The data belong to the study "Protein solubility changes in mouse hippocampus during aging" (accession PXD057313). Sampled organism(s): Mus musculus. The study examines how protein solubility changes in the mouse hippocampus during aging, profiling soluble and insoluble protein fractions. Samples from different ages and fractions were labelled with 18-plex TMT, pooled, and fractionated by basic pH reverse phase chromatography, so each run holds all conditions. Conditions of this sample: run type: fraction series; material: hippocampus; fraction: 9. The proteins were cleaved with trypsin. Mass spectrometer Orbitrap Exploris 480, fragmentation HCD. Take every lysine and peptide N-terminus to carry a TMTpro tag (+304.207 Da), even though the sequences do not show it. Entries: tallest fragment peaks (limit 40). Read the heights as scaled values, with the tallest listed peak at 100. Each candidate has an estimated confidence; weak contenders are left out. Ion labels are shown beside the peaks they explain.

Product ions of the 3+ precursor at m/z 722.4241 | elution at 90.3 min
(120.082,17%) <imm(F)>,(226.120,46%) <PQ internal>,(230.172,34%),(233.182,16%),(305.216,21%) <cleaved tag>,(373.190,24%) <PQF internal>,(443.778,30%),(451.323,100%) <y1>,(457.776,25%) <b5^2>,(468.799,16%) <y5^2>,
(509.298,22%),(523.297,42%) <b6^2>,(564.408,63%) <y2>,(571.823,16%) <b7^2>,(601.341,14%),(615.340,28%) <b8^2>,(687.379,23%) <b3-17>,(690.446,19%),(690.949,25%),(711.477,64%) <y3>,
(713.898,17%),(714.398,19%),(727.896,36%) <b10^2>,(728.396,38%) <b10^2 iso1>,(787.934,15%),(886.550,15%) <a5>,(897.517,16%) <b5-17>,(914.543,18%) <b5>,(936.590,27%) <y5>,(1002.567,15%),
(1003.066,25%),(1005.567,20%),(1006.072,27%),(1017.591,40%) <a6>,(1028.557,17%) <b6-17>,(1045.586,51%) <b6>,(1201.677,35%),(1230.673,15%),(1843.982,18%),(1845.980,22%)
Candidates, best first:
  NREPLMPSPQFIK (0.99)
Molecular formula: C86[13C]14H163N21[15N]4O25S; Monoisotopic mass: 2164.2324 Da; Precursor error: +8.3 ppm; Matched intensity: 66%; Bond coverage: 7 of 12; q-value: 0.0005; Neutral mass: 2164.250 Da; Order not shown by the fragments: N1-L5, P9-Q10